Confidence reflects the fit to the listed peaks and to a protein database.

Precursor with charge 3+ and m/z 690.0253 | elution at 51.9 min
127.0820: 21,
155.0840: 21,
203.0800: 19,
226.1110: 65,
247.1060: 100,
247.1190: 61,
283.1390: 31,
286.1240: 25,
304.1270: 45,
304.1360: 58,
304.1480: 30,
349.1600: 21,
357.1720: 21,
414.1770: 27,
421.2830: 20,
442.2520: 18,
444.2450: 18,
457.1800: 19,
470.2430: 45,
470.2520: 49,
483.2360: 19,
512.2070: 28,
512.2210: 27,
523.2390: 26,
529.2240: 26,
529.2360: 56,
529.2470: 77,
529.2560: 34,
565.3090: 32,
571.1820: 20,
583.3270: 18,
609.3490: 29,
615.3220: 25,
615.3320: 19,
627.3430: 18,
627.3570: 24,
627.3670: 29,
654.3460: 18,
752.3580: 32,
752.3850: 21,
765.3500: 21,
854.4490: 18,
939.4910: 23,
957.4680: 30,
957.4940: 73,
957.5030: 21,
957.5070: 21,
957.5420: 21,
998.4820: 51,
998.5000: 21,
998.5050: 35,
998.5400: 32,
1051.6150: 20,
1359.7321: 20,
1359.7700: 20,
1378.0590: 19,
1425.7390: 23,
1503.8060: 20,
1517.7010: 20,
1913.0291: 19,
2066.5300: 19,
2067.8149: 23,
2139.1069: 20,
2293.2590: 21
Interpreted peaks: 529.2470: y5; 998.4820: y10; 304.1360: b3 +MAT; 627.3570: b6 +PLL; 957.4940: b9 +MQA; 414.1770: y4-18; 512.2210: y5-17; 286.1240: b3-18; 609.3490: b6-18; 939.4910: b9-18; 283.1390: int(PQG); 470.2430: int(PMGAL); 583.3270: int(PLLMQ)
Putative peptide: MATPLLMQALPMGALPQGPM
Posterior probability: 0.90
Modified residues: none
Molecular formula: C91H154N22O24S4
Monoisotopic mass: 2067.0389 Da
Organism: Homo sapiens
Measured neutral mass: 2067.054 Da
Stretches of unproven order: M1-T3, P4-L6, M7-A9, P11-L15, P16-M20

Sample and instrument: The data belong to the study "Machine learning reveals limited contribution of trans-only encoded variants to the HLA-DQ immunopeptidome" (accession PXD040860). Sample species: Homo sapiens. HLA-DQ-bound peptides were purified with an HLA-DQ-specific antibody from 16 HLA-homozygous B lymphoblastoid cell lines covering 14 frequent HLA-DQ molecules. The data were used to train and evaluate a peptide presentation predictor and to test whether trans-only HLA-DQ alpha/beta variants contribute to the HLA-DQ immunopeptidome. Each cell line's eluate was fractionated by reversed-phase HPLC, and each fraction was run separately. Sample details: run type: fraction series; strain: IHW09013; material: HLA-homozygous B lymphoblastoid cells; medium: RPMI with 15% fetal bovine serum and sodium pyruvate; extract: HLA-DQ-bound peptides (SPVL3 antibody affinity eluate); fraction: RP-HPLC fraction 29. Proteolytic digestion was not part of the sample preparation. The instrument in this experiment was TripleTOF 5600.